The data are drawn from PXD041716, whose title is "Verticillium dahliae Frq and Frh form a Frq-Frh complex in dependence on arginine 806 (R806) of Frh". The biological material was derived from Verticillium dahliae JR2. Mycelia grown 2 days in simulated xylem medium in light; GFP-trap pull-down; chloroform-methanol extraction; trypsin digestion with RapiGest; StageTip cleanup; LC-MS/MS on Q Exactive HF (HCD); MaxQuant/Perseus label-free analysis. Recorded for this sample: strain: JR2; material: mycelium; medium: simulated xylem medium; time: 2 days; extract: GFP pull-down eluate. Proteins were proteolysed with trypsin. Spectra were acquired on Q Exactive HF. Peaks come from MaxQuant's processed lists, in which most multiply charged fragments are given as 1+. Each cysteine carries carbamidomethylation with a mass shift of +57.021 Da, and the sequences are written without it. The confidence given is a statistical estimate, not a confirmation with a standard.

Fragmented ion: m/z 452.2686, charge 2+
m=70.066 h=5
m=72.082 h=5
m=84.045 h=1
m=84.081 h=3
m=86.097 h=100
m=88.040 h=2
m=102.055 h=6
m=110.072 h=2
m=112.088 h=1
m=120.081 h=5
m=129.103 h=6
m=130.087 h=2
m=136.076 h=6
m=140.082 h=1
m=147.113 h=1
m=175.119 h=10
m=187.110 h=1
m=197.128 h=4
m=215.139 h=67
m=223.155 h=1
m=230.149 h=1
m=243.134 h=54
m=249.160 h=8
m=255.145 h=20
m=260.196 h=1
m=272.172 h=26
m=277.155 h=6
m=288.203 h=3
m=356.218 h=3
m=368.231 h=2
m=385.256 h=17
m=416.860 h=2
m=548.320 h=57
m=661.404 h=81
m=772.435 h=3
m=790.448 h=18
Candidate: LELWKSK
Estimated probability: 0.90
Runners-up: none close
Modified residues: none; Molecular formula: C43H70N10O11; Monoisotopic mass: 902.5226 Da; Error: +0.1 ppm; Matched intensity: 76%; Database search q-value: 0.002
Explained peaks:
m/z 84.045: immonium E-H2O
m/z 84.081: immonium K-NH3
m/z 86.097: immonium L/I
m/z 102.055: immonium E
m/z 129.103: y1-H2O
m/z 130.087: y1-NH3
m/z 147.113: y1
m/z 215.139: a2
m/z 243.134: b2
m/z 356.218: b3
m/z 548.320: y4
m/z 661.404: y5
m/z 772.435: y6-H2O
m/z 790.448: y6